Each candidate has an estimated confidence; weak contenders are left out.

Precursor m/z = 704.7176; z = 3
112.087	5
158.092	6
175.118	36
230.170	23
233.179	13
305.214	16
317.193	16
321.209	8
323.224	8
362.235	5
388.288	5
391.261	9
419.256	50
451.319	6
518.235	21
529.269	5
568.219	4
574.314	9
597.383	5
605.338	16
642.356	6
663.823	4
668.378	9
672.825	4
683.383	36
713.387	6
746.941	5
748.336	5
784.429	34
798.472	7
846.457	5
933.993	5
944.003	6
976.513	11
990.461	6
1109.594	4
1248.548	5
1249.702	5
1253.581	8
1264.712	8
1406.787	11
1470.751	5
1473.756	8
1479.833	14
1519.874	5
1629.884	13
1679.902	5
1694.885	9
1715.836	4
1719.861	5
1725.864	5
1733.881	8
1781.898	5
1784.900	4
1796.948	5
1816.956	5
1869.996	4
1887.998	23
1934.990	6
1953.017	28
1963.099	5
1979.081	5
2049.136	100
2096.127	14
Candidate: (tmtpro)-NPSNK(tmtpro)DAALM(ox)EAAR
Chance of being right: 99%
Modified residues: a TMTpro tag on the N-terminus, a TMTpro tag on K5 and oxidation on M10
Formula: C76[13C]14H152N22[15N]4O29S
Calculated mass: 2111.1290 Da
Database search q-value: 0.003
Source protein: Mitochondrial disaggregase (Clpb, Q60649)
Protein's organism: Mus musculus
Observed mass: 2111.131 Da
Ions assigned: imm. R-NH3 = 112.087; y1-NH3 = 158.092; y1 = 175.118; whole tag = 305.214; y3 = 317.193; a1 = 391.261; b1 = 419.256; y5-CH4SO = 529.269; y6-CH4SO = 642.356; b7++ = 668.378; precursor-CH4SO+++ = 683.383; y8-CH4SO = 784.429; internal PSNK(tmtpro)D = 846.457; b12++ = 933.993; b6 = 1264.712; b8 = 1406.787; b9 = 1519.874; y13-CH4SO = 1629.884

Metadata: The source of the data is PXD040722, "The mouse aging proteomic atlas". The sample material stems from Mus musculus. Conditions of this sample: strain: C57BL/6J; genotype: wild type; mixed in run: ages 6, 15, 24 and 30 months. Peptides were produced with trypsin as the protease. Instrument = Orbitrap Fusion Lumos.